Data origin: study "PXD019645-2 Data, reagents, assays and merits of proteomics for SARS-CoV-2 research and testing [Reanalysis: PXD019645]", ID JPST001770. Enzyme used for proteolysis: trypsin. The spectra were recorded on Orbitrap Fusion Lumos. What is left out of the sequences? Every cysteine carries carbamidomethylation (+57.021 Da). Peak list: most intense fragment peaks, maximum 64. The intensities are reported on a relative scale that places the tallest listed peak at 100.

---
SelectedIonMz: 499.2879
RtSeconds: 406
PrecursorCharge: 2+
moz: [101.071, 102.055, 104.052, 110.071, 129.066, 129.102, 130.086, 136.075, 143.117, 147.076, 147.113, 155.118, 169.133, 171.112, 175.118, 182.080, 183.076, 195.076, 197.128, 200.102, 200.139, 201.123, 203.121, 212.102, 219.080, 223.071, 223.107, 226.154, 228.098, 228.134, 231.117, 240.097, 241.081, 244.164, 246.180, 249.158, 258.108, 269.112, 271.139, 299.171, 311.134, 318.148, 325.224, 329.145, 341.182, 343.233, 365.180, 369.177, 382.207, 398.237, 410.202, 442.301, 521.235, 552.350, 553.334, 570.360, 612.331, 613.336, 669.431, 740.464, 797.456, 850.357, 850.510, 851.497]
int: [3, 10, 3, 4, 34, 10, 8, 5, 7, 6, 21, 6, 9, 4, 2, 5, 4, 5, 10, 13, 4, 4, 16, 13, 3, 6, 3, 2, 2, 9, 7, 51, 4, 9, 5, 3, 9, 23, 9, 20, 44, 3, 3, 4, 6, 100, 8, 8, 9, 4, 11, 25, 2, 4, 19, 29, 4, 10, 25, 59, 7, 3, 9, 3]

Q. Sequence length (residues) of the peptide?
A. A total of 9 residues.

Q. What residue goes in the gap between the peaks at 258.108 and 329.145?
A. They sit 71.037 apart, and that matches alanine (A) (residue mass 71.037).

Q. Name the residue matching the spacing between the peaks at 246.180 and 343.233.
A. The spacing comes out at 97.053. That corresponds to proline (P), residue mass 97.053.

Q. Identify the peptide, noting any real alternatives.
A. EQAVQVPVK (confidence 0.99)

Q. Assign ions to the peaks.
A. 147.113 y1+; 246.180 y2+; 343.233 y3+; 442.301 y4+; 570.360 y5+; 669.431 y6+; 740.464 y7+; 258.108 b2+; 329.145 b3+; 129.102 y1-H2O+; 130.086 y1-NH3+; 325.224 y3-H2O+; 553.334 y5-NH3+; 851.497 y8-NH3+; 240.097 b2-H2O+; 241.081 b2-NH3+; 311.134 b3-H2O+; 410.202 b4-H2O+; 102.055 a1+; 143.117 int AV-CO; 169.133 int VP-CO; 171.112 int AV; 197.128 int VP; 200.102 int QA; 200.139 int VQ-CO; 228.134 int VQ; 299.171 int QAV; 398.237 int AVQV; 101.071 Q immonium

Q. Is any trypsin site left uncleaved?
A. No missed cleavages.

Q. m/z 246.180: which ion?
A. m/z 246.180 corresponds to y2+, i.e. the last 2 residues (VK), charge 1+.

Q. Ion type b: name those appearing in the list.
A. b2 and b3.

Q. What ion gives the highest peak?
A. It is y3+ at m/z 343.233: the last 3 residues (PVK), charge 1+.